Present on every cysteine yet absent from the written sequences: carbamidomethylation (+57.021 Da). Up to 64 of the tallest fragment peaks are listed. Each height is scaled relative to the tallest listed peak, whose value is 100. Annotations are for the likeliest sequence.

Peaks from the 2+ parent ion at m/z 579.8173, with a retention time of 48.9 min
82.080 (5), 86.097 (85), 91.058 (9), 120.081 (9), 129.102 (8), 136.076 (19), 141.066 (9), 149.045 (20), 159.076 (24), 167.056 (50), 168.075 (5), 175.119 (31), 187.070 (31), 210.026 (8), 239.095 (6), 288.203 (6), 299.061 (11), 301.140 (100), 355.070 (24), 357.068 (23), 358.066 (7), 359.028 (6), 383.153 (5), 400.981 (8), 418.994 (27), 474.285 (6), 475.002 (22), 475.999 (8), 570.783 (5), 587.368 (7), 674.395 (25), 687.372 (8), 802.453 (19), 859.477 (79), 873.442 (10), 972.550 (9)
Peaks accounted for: 175.119 y1 +R | 288.203 y2 +L | 474.285 y3 +W | 587.368 y4 +L | 674.395 y5 +S | 802.453 y6 +Q | 859.477 y7 +G | 972.550 y8 +I | 187.070 b2 +GE | 159.076 a2 | 86.097 immonium L/I
Candidates, best first:
  GEIGQSLWLR	99%
Modified residues: none
Elemental formula: C52H83N15O15
Calculated mass: 1157.6193 Da
Precursor mass error: +0.6 ppm
Explained intensity: 44%
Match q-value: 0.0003
Order not fixed by the main ion series: G1-E2

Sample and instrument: Sample conditions: organism: biofilm bacterial community (Sphingomonas, Caulobacter, Acidovorax); material: biofilm scraped from pool wall; setting: storage pool for radioactive materials in a nuclear facility. Proteins were subjected to digestion with trypsin. Data were collected on Q Exactive HF.